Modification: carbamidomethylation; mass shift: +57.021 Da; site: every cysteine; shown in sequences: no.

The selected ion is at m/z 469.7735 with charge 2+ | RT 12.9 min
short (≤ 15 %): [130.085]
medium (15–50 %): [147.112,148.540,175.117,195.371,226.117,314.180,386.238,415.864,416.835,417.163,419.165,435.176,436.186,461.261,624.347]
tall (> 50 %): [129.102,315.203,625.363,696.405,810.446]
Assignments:
ion	m/z
y1-H2O	129.102
y1-NH3	130.085
y1	147.112
b2-NH3	226.117
b3	314.180
y3	315.203
y4	386.238
prec-NH3++	461.261
b7	624.347
y7	625.363
y8	696.405
y9	810.446
Possible identities:
  KNAPAAAPAK (high)
Mods: none
Theoretical neutral mass: 937.5345 Da
Mass error: -2.2 ppm
Share of listed intensity explained: 74%
Bond coverage: 6 of 9
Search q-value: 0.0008

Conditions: enzyme=trypsin. Fragmentation: HCD; instrument: LTQ Orbitrap Elite.